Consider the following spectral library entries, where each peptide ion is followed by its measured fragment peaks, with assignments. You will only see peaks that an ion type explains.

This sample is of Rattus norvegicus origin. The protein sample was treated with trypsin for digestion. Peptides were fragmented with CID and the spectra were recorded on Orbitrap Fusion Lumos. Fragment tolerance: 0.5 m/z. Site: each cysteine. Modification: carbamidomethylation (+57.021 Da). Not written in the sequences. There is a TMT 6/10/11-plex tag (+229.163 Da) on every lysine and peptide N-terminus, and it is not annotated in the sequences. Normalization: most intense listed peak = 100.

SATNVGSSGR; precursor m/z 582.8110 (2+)
317.25 ... 8.33 <b1>
463.18 ... 5.04 <y5>
489.24 ... 4.69 <b3>
573.92 ... 100.00 <precursor-H2O^2>
603.34 ... 10.11 <b4>
702.38 ... 12.13 <b5>
759.38 ... 8.57 <b6>
777.31 ... 9.36 <y8>
846.54 ... 7.81 <b7>
848.39 ... 12.36 <y9>
933.48 ... 5.04 <b8>
990.49 ... 9.63 <b9>
Match probability: 0.99

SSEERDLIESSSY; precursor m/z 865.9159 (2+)
467.23 ... 29.32 <b6^2>
505.34 ... 13.51 <a3>
533.25 ... 36.60 <b3>
644.85 ... 100.00 <b9^2>
662.36 ... 19.63 <b4>
688.37 ... 38.99 <b10^2>
732.08 ... 34.79 <b11^2>
775.38 ... 48.22 <b12^2>
856.93 ... 61.28 <precursor-H2O^2>
933.41 ... 35.50 <b6>
1029.51 ... 17.27 <b7-NH3>
1069.53 ... 19.35 <y9>
1142.58 ... 14.03 <b8-NH3>
1159.62 ... 16.13 <b8>
1198.55 ... 36.74 <y10>
Match probability: 0.99